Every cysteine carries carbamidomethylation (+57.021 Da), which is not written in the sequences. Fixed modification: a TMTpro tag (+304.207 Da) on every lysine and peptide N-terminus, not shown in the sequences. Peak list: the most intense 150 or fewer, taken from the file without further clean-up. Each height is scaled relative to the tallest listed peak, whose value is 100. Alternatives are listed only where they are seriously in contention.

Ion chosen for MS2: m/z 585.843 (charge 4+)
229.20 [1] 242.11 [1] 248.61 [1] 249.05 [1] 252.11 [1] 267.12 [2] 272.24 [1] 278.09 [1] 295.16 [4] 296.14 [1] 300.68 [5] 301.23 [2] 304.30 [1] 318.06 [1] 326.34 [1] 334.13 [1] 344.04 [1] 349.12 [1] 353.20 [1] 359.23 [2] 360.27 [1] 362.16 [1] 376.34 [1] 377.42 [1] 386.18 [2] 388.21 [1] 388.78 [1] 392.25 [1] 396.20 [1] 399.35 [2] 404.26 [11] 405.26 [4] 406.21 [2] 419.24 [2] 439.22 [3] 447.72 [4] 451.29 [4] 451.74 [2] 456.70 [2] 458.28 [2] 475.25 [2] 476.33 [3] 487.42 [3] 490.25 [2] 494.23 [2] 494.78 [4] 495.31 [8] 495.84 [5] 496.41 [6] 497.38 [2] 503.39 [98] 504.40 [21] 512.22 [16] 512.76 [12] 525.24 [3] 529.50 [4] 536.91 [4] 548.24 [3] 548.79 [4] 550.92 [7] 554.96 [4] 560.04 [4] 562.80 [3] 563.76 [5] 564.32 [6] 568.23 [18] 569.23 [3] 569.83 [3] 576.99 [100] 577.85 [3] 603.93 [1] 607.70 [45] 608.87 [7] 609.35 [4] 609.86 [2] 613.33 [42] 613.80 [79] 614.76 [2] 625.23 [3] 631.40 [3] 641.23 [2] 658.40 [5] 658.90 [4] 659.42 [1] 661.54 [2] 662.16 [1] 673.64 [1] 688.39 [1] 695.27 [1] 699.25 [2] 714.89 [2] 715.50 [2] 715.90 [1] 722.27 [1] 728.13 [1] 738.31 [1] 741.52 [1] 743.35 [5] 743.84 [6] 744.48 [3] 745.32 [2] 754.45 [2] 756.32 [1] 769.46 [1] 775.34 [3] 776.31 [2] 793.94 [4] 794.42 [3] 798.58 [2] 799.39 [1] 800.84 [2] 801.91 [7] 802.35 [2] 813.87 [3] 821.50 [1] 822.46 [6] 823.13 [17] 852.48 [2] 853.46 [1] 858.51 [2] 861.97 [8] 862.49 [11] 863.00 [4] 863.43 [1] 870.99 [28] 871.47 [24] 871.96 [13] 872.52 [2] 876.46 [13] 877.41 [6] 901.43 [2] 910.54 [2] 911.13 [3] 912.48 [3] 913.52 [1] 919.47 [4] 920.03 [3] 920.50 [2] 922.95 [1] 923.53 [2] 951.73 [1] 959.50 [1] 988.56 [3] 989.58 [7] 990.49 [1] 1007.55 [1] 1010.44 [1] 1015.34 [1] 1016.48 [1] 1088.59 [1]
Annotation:
* 625.23 = y5
* 658.40 = y11++
* 870.99 = y16++
* 613.80 = y17+++ +P
* 404.26 = b1 +V
* 503.39 = b2 +V
* 754.45 = b5 +PPG
* 912.48 = b7 +TG
* 861.97 = y16-H2O++
* 405.26 = b1 13C
* 504.40 = b2 13C
* 913.52 = b7 13C
Top hit: VVPPGTGIVHQVNIEHLAR
Estimated confidence: 99%
Could also be: n/a
Mods: only the fixed ones
Chemical formula: C99[13C]7H175N29[15N]2O28
Calculated mass: 2339.3398 Da
Explained intensity: 30%
Bonds covered: 7 of 18
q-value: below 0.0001
Precursor neutral mass: 2339.343 Da
Residues whose order the peaks leave open: P4-G5, T6-G7, V9-I14, E15-R19

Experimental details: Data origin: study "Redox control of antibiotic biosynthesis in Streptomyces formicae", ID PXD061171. The sample under study is from Streptomyces formicae. The sample: material: whole-cell biomass; medium: SFM agar; time: 5 days growth. Protease used: trypsin. Mass spectrometer: Orbitrap Eclipse. Fragmentation method: CID. The fragment scans are low resolution (about ±0.5 m/z).